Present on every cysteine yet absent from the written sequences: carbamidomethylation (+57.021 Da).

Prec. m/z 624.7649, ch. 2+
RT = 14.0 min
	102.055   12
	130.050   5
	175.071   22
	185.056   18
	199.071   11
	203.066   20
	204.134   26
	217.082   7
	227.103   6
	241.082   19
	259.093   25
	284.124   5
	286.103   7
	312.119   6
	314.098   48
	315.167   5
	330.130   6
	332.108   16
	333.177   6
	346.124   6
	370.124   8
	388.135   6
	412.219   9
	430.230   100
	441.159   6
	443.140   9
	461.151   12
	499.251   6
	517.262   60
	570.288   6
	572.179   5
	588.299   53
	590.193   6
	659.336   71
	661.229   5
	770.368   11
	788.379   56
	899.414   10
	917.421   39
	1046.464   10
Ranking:
1. DSEEEAASPEGK | firm, 99%
PTMs: none | Formula: C49H77N13O25 | Monoisotopic mass: 1247.5154 Da | Precursor mass error: -0.1 ppm | Share of listed intensity explained: 98% | Backbone bonds with an ion: 9 of 11 | Observed mass: 1247.515 Da | Order not shown by the fragments: D1-S2, G11-K12
Matched peaks:
mz,ion
204.134,y2
333.177,y3
430.230,y4
517.262,y5
588.299,y6
659.336,y7
788.379,y8
917.421,y9
1046.464,y10
203.066,b2
332.108,b3
461.151,b4
590.193,b5
661.229,b6
315.167,y3-H2O
412.219,y4-H2O
499.251,y5-H2O
570.288,y6-H2O
770.368,y8-H2O
899.414,y9-H2O
185.056,b2-H2O
314.098,b3-H2O
443.140,b4-H2O
572.179,b5-H2O
175.071,a2
199.071,int. SE-H2O
217.082,int. SE
227.103,int. PE
241.082,int. EE-H2O
259.093,int. EE
284.124,int. PEG
312.119,int. EEA-H2O
330.130,int. EEA
346.124,int. SEE
370.124,int. EEE-H2O
388.135,int. EEE
102.055,imm E

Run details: Recorded for this sample: run type: standard. The technique used to fragment the peptides was HCD. Material: synthetic peptides.